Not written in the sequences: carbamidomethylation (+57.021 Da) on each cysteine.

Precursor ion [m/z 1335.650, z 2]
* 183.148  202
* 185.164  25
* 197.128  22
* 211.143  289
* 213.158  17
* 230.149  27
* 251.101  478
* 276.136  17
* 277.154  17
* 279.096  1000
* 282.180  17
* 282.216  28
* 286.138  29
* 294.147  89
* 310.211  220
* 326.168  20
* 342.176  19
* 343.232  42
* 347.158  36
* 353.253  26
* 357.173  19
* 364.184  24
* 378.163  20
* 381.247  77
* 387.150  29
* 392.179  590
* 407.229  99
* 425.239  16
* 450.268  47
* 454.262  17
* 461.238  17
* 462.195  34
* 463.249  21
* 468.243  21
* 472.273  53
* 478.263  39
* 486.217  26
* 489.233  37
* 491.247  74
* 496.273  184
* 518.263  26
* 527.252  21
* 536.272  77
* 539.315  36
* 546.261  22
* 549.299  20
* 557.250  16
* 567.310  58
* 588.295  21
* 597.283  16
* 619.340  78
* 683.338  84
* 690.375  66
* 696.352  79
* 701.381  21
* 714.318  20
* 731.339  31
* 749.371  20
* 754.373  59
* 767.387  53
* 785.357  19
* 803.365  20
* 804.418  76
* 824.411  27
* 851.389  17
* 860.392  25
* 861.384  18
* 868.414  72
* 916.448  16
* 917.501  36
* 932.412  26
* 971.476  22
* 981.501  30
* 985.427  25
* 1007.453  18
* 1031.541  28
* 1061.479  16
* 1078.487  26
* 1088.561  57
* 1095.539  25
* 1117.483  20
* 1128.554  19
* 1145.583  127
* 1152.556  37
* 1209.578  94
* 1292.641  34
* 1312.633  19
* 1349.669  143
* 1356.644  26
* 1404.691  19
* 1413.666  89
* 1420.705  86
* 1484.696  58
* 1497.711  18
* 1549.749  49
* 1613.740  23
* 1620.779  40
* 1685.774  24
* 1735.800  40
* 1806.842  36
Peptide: DYLVPIVADAEAGFGGNLNAFELM(ox)K [confident]
PTMs: oxidation on M24
Chemical formula: C121H184N28O38S
Calculated mass: 2669.3047 Da
Cleavages seen: 19 of 24
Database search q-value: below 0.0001
Protein's organism: Flavobacterium johnsoniae
Identified fragments: 183.148 int. PI-CO | 185.164 int. LV-CO | 197.128 int. VP | 211.143 int. PI | 213.158 int. LV | 230.149 y2-CH4SO | 251.101 a2 | 276.136 y2-H2O | 277.154 int. YL | 279.096 b2 | 286.138 int. VAD | 294.147 y2 | 310.211 int. LVP | 342.176 int. NLN | 343.232 y3-CH4SO | 357.173 int. VADA | 364.184 a3 | 381.247 int. PIVA | 387.150 int. ADAE | 392.179 b3 | 407.229 y3 | 461.238 int. AFEL | 462.195 int. NAFE | 463.249 a4 | 472.273 y4-CH4SO | 491.247 b4 | 496.273 int. PIVAD | 518.263 y4-H2O | 536.272 y4 | 567.310 int. PIVADA | 588.295 b5 | 619.340 y5-CH4SO | 683.338 y5 | 690.375 y6-CH4SO | 701.381 b6 | 754.373 y6 | 804.418 y7-CH4SO | 851.389 y7-NH3 | 868.414 y7 | 917.501 y8-CH4SO | 981.501 y8 | 1031.541 y9-CH4SO | 1088.561 y10-CH4SO | 1095.539 y9 | 1145.583 y11-CH4SO | 1152.556 y10 | 1209.578 y11 | 1349.669 y13-CH4SO | 1356.644 y12 | 1413.666 y13 | 1420.705 y14-CH4SO | 1484.696 y14 | 1549.749 y15-CH4SO | 1613.740 y15 | 1620.779 y16-CH4SO | 1735.800 y17-CH4SO | 1806.842 y18-CH4SO

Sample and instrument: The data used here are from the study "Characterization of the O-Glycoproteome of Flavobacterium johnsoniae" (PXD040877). Taxon: Flavobacterium johnsoniae UW101. Sample conditions: strain: UW101; material: soluble fraction; extract: SDS-PAGE gel bands, trypsin digest. The proteins underwent trypsin digestion. Spectra from Orbitrap Fusion Lumos.